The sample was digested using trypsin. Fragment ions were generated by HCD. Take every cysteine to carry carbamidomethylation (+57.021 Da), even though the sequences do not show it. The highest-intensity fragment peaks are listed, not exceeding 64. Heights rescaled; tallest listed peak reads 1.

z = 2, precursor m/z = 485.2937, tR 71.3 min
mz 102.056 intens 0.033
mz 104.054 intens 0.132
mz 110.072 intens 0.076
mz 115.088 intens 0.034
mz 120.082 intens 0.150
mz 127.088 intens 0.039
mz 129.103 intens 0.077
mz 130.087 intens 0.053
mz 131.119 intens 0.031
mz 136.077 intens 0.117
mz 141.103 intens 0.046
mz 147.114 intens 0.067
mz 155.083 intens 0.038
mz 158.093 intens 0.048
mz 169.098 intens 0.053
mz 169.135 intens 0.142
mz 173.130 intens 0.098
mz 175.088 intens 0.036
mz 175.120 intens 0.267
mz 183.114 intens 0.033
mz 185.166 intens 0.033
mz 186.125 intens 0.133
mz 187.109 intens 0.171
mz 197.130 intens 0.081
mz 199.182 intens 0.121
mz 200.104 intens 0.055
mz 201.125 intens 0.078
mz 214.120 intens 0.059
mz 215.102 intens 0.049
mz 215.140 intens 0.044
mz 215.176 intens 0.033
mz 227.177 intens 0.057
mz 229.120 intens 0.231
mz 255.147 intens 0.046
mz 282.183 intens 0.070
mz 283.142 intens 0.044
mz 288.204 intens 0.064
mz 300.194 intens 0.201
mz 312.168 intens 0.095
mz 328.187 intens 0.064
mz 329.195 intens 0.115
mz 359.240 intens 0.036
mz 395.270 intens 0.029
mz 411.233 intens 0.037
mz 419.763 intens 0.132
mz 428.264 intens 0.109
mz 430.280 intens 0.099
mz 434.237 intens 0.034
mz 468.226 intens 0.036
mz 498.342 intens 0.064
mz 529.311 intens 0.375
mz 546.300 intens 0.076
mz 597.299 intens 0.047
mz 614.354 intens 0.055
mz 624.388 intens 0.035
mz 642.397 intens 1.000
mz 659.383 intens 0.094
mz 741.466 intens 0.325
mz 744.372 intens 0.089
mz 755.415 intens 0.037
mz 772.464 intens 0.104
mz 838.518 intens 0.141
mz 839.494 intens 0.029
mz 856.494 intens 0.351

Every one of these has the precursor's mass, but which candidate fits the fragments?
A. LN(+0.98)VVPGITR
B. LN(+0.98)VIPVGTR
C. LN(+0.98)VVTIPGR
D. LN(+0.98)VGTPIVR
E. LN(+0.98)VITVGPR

Best fit: E

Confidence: 0.99
Labelled peaks:
mz,ion
175.12,y1
329.20,y3
428.26,y4
529.31,y5
642.40,y6
741.47,y7
856.49,y8
229.12,b2
328.19,b3
158.09,y1-NH3
255.15,y2-NH3
312.17,y3-NH3
411.23,y4-NH3
624.39,y6-H2O
201.13,a2
300.19,a3
127.09,int. GP-CO
155.08,int. GP
187.11,int. N(+0.98)V-CO
197.13,int. IT-H2O
215.10,int. N(+0.98)V
215.14,int. IT